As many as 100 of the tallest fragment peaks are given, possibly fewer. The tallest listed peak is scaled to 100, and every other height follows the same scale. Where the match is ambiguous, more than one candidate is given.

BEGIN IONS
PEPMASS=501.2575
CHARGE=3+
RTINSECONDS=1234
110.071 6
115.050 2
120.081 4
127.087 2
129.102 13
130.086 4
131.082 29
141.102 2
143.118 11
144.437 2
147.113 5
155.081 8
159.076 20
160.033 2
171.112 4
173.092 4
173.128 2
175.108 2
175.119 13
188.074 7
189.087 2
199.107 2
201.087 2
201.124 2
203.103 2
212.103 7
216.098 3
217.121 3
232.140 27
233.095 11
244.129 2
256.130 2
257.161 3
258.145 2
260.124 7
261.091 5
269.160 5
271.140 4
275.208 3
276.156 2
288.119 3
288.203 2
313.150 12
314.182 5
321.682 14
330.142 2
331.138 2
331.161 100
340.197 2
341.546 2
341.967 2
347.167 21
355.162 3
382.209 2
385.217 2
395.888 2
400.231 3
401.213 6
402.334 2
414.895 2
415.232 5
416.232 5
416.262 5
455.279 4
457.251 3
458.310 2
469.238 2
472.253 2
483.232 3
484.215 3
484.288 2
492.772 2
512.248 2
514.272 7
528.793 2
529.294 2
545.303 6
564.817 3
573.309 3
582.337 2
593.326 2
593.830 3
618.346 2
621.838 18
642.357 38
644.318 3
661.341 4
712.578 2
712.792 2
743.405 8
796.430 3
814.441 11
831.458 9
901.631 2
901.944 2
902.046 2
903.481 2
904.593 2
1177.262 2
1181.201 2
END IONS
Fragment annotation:
131.082: a2
159.076: b2
175.119: y1
260.124: a3
288.119: b3
288.203: y2
321.682: y5(2+)
355.162: int PEQ
385.217: int AK(+114.04)A
401.213: int SAK(+114.04)
415.232: int K(+114.04)AT
416.262: y3
472.253: int SAK(+114.04)A
528.793: y8(2+)
529.294: y8(2+) iso1
545.303: y4
642.357: y5
743.405: y6
796.430: y7-H2O
814.441: y7
Candidate: SAESAK(+114.04)ATPEQIR, 0.99
Modified residues: a diglycine remnant of ubiquitin on K6 | Theoretical neutral mass: 1500.7532 Da | Precursor mass error: -1.7 ppm | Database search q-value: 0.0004 | Taxon: Phaffia rhodozyma | Order not shown by the fragments: S1-A2, S4-A5

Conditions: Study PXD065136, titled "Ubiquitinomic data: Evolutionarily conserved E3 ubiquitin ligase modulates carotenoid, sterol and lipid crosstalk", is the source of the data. The analysed material came from Phaffia rhodozyma. Conditions of this sample: strain: CBS 6938; material: cells; time: 12 h culture; extract: K-ε-GG ubiquitin remnant peptide enrichment. Protease: trypsin. Spectra were recorded on Q Exactive HF-X using HCD fragmentation.